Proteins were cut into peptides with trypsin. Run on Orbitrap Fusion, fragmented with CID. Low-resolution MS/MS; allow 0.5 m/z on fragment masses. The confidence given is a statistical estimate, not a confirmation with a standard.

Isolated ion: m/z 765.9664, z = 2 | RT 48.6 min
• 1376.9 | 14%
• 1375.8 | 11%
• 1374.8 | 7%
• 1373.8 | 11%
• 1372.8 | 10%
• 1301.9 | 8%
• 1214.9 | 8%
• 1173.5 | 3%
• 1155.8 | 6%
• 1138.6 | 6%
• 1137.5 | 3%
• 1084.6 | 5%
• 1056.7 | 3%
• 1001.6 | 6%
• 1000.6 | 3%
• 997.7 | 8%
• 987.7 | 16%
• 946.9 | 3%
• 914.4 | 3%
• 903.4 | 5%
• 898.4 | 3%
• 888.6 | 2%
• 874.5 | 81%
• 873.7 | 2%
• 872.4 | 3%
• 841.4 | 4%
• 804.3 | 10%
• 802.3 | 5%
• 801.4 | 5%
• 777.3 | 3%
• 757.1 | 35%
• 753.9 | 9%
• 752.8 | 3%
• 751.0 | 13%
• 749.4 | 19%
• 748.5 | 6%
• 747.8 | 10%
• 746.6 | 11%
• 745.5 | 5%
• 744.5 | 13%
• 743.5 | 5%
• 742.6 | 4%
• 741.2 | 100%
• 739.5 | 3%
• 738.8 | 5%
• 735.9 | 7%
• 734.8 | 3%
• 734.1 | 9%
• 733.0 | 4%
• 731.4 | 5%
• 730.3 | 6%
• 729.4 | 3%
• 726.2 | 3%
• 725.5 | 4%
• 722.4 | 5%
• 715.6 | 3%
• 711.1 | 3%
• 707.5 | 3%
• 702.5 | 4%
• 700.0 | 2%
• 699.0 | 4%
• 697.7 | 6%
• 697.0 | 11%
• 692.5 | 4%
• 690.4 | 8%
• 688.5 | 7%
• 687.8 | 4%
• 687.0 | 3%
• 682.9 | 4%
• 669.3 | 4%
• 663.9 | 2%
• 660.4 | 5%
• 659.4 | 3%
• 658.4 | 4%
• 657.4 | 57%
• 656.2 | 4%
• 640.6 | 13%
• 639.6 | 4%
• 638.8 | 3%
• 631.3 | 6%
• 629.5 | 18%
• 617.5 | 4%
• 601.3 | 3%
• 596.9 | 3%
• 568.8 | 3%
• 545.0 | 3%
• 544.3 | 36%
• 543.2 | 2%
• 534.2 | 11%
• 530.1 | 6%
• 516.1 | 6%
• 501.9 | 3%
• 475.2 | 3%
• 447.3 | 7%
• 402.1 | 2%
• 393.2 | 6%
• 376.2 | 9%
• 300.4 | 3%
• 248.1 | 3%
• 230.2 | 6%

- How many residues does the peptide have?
  A total of 11 residues.

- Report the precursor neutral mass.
  Mass (neutral) 1529.918 Da, computed as (m/z − 1.00728) × 2.

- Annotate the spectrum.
    376.2 y1
  447.3 y2
  534.2 y3
  690.4 y5
  777.3 y6
  874.5 y7
  987.7 y8
  544.3 b3
  657.4 b4
  841.4 b6
  898.4 b7
  997.7 b8
  1084.6 b9
  1155.8 b10
  1137.5 b10-18
  1138.6 b10-17
  629.5 a4
  757.1 parent-18^2
  658.4 b4 M+1

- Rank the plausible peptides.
  [+229.1629]-SGK[+42.0106]LPSGVSAK[+229.1629] (0.99)

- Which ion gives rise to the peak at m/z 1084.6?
  The signal at m/z 1084.6 is annotated b9: the first 9 residues (SGKLPSGVS), charge 1+.